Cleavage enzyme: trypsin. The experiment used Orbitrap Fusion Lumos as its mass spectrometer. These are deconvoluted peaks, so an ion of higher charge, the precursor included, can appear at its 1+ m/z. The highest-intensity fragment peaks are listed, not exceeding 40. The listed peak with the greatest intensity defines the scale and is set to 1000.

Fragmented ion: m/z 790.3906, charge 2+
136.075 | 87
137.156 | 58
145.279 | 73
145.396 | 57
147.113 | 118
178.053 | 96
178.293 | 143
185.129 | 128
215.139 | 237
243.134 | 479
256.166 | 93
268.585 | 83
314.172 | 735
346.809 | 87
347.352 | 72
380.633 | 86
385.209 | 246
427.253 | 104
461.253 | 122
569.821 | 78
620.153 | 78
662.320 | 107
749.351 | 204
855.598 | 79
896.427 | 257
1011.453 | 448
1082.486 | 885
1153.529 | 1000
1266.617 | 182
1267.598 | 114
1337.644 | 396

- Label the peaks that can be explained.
  147.113: y1 +K
461.253: y3 +WQ
662.320: y5 +SN
749.351: y6 +S
896.427: y7 +F
1011.453: y8 +D
1082.486: y9 +A
1153.529: y10 +A
1266.617: y11 +L
1337.644: y12 +A
243.134: b2 +LE
314.172: b3 +A
427.253: b4 +L
215.139: a2
185.129: int AL
256.166: int ALA
385.209: int EALA

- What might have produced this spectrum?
  LEALAADFSSNWQK (firm, 99%)

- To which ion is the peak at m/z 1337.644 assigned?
  Peak m/z 1337.644 -> y12: the last 12 residues (ALAADFSSNWQK), charge 1+.

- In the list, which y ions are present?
  y1, y3, y5, y6, y7, y8, y9, y10, y11 and y12.

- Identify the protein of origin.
  SUN domain-containing protein 2 (Sun2, Q8BJS4), residues 301 to 314; the same sequence is also encoded elsewhere (other genes: 1).